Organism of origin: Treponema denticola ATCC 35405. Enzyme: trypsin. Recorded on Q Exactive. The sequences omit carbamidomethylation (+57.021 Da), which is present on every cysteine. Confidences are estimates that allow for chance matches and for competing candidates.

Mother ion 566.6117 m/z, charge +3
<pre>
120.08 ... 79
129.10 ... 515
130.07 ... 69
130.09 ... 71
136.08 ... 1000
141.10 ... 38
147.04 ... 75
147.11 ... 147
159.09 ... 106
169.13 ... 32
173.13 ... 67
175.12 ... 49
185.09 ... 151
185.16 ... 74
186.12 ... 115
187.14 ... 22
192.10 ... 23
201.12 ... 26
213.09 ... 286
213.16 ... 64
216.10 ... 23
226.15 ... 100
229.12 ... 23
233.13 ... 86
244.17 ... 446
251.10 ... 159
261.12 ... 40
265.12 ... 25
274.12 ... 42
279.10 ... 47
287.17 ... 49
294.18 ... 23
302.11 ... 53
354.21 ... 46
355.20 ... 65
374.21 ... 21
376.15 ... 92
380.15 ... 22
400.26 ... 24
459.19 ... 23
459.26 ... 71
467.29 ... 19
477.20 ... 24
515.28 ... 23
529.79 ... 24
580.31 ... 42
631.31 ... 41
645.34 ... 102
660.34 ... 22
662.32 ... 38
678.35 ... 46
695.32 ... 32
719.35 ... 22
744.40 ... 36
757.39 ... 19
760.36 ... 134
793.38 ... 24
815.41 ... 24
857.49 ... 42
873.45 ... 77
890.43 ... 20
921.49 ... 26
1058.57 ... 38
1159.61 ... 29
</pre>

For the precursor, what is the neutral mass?
By the relation M = (m/z − 1.00728) × 3, M is 1696.813 Da.

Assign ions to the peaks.
147.11,y1 +K
244.17,y2 +P
459.26,y4 +SQ
645.34,y5 +W
760.36,y6 +D
873.45,y7 +I
1058.57,y9 +GK
529.79,y9++
1159.61,y10 +T
580.31,y10++
719.35,y12++ +DY
261.12,b2 +YP
376.15,b3 +D
129.10,y1-H2O
130.09,y1-NH3
226.15,y2-H2O
354.21,y3-H2O
355.20,y3-NH3
233.13,a2
185.09,int(PD-CO)
186.12,int(GK)
201.12,int(ID-CO)
213.09,int(PD)
216.10,int(SQ)
229.12,int(ID)
251.10,int(DY-CO)
265.12,int(YT)
274.12,int(WS)
279.10,int(DY)
287.17,int(TGK)
302.11,int(DW)
380.15,int(DYT)
400.26,int(TGKI)
477.20,int(PDYT)
662.32,int(PDYTGK)
136.08,imm(Y)
159.09,imm(W)

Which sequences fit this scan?
YPDYTGKIDWSQPK
Match confidence: 0.99

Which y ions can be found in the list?
y1, y2, y4, y5, y6, y7, y9, y10 and y12.

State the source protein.
Lipoprotein (TDE_0186, Q73RA5), residues 82 to 95.

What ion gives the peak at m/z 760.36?
That's y6 at m/z 760.36, in other words the last 6 residues (DWSQPK), charge 1+.